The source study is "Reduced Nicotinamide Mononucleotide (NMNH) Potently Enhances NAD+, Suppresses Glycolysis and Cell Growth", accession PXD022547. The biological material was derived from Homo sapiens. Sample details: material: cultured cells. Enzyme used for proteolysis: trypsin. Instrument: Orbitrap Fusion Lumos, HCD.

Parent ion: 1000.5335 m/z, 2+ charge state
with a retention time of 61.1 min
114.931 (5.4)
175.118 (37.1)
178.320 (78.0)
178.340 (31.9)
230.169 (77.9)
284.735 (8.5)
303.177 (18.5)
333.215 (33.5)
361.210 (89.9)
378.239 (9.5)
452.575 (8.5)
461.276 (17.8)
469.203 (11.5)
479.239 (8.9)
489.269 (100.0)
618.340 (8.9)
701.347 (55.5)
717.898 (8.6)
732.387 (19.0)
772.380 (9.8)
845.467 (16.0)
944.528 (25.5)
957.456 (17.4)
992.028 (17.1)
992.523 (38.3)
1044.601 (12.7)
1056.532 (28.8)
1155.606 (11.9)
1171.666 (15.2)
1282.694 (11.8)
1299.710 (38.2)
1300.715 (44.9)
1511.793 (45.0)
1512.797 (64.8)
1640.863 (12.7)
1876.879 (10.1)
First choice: [TMT6plex]-MQPDQQVVINC[Carbamidomethyl]AIVR (99%)
PTMs: a TMT 6/10/11-plex tag on the N-terminus and carbamidomethylation on C11; Precursor mass error: -1.1 ppm; Explained intensity: 79%; Cleavages seen: 10 of 14; Protein match: Vasodilator-stimulated phosphoprotein (VASP, P50552); Species: Homo sapiens; Measured neutral mass: 1999.052 Da; Residues the ladder does not order: P3-D4, C11-V14
Fragment annotation: 175.118 (y1+), 230.169 (tag ion), 333.215 (a1+), 361.210 (b1+), 461.276 (a2+), 469.203 (internal-QPDQ), 489.269 (b2+), 618.340 (y5+), 701.347 (b4+), 732.387 (y6+), 845.467 (y7+), 944.528 (y8+), 957.456 (b6+), 992.028 (parent-NH3++), 992.523 (parent-NH3++ isotope), 1056.532 (b7+), 1155.606 (b8+), 1171.666 (y10+), 1282.694 (y11-NH3+), 1299.710 (y11+), 1300.715 (y11+ isotope), 1511.793 (y13+), 1512.797 (y13+ isotope)